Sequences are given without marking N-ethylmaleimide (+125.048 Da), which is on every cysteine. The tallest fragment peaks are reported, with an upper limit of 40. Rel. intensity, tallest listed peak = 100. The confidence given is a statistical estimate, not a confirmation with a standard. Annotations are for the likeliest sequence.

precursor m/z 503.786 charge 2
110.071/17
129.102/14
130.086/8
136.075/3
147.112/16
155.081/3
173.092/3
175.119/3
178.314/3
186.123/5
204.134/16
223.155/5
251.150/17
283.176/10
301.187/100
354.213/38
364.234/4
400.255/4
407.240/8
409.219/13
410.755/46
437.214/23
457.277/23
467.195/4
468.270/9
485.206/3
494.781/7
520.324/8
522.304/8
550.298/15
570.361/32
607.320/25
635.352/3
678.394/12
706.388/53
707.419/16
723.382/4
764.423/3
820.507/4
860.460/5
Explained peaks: [(147.11, "y1"), (204.13, "y2"), (301.19, "y3"), (400.26, "y4"), (457.28, "y5"), (570.36, "y6"), (707.42, "y7"), (354.21, "y7(2+)"), (820.51, "y8"), (410.76, "y8(2+)"), (468.27, "y9(2+)"), (437.21, "b4"), (550.30, "b5"), (607.32, "b6"), (706.39, "b7"), (860.46, "b9"), (129.10, "y1-18"), (130.09, "y1-17"), (186.12, "y2-18"), (283.18, "y3-18"), (409.22, "a4"), (522.30, "a5"), (678.39, "a7"), (494.78, "prec-18(2+)"), (155.08, "int. PG"), (223.16, "int. LH-28"), (251.15, "int. LH"), (364.23, "int. LHL"), (407.24, "int. HLGV"), (110.07, "imm(H)")]
Possible peptides:
1. ADLHLGVPGK, 99%
PTMs: none
Intensity explained: 94%
Bonds covered: 9 of 9
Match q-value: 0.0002
Observed mass: 1005.557 Da
Residues whose order the peaks leave open: none

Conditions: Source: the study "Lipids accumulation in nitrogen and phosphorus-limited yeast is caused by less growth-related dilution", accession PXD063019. The study covers Yarrowia lipolytica and Rhodotorula toruloides. Conditions of this sample: strain: IFO0880; material: cells; method: label-free data-dependent acquisition, Orbitrap Fusion Lumos. Peptides were generated by digestion with trypsin. MS/MS fragmentation: HCD.